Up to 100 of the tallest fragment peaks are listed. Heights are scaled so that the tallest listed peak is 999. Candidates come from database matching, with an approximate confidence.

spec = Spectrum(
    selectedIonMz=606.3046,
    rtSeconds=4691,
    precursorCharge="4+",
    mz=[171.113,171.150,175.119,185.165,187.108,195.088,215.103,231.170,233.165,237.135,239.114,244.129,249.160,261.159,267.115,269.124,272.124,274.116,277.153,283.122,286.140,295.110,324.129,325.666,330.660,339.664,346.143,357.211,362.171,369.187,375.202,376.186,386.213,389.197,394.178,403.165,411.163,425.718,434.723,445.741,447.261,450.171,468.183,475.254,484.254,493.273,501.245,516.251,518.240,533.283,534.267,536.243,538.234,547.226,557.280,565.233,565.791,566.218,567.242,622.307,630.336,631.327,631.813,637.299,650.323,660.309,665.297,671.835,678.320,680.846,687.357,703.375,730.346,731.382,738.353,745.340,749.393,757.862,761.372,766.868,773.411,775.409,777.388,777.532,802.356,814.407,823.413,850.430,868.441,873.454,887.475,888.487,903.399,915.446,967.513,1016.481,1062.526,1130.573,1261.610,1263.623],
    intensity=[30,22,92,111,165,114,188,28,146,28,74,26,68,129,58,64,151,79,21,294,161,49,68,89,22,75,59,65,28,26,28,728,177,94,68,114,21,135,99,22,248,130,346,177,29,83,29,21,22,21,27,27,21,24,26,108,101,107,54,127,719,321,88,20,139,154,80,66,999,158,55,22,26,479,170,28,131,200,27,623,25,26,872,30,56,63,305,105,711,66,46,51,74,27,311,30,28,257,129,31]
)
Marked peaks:
mz,ion
175.119,y1
386.213,y3
533.283,y4
630.336,y5
731.382,y6
868.441,y7
434.723,y7^2
967.513,y8
484.254,y8^2
1130.573,y9
565.791,y9^2
1261.610,y10
680.846,y11^2
738.353,y12^2
766.868,y13^2
823.413,y14^2
195.088,b2
324.129,b3
468.183,b5
565.233,b6
283.122,b6^2
678.320,b7
339.664,b7^2
777.388,b8
389.197,b8^2
445.741,b9^2
1062.526,b11
369.187,y3-NH3
516.251,y4-NH3
850.430,y7-H2O
425.718,y7-H2O^2
475.254,y8-H2O^2
557.280,y9-NH3^2
622.307,y10-H2O^2
671.835,y11-H2O^2
757.862,y13-H2O^2
814.407,y14-H2O^2
450.171,b5-H2O
547.226,b6-H2O
274.116,b6-H2O^2
660.309,b7-H2O
330.660,b7-H2O^2
650.323,a7
749.393,a8
171.113,internal IG
187.108,internal DV-CO
215.103,internal DV
237.135,internal VH
239.114,internal HT
267.115,internal MY-CO
272.124,internal GDV
286.140,internal IGD
295.110,internal MY
346.143,internal DVM
394.178,internal VMY
403.165,internal GDVM
411.163,internal HEGS
501.245,internal YVHT
Putative peptide: GHEGSPLVIGDVMYVHTPFPNR (prob. 0.99)
Mods: none; Molecular formula: C109H164N30O31S; Calculated mass: 2421.1899 Da; Precursor mass error: -0.3 ppm; Bond coverage: 18 of 21; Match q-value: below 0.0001; Source protein: Putative dehydrogenase XoxF (xoxF, P29968); Position in protein: 74-95; Organism: Paracoccus denitrificans; Precursor neutral mass: 2421.189 Da; Order not fixed by the main ion series: G1-H2, G4-S5, P20-N21

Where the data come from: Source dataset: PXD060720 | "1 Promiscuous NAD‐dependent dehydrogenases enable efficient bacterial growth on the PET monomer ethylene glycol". The material is from Paracoccus denitrificans SD1. Conditions of this sample: material: cells. Cleavage enzyme: trypsin. Spectra were recorded on Orbitrap Exploris 480 using HCD fragmentation.